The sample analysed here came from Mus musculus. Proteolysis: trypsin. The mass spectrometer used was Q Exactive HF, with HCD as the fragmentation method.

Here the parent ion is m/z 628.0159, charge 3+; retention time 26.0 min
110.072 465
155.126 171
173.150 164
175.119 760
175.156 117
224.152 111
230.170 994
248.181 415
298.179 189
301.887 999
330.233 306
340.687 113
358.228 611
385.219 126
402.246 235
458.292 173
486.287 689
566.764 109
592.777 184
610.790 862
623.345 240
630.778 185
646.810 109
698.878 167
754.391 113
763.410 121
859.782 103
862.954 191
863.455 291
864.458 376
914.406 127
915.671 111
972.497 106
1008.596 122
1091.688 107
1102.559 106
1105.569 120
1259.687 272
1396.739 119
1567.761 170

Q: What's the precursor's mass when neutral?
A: Subtract 1.00728 from the m/z and multiply the result by 3: 1881.026 Da.

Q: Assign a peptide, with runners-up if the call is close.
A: {"(+229.16)-QQHGEANK(+229.16)ENIR": "confident"}

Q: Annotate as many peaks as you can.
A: 175.119 [y1] | 402.246 [y3] | 1259.687 [y9] | 1396.739 [y10] | 698.878 [y10^2] | 358.228 [b1] | 486.287 [b2] | 623.345 [b3] | 340.687 [b4^2] | 385.219 [y3-NH3] | 754.391 [y11-NH3^2] | 330.233 [a1] | 458.292 [a2] | 110.072 [immonium H] | 230.170 [tag ion]

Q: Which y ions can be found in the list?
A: y1, y3, y9 and y10.

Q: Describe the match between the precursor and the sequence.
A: Calculated m/z: 628.0147; error: +1.9 ppm.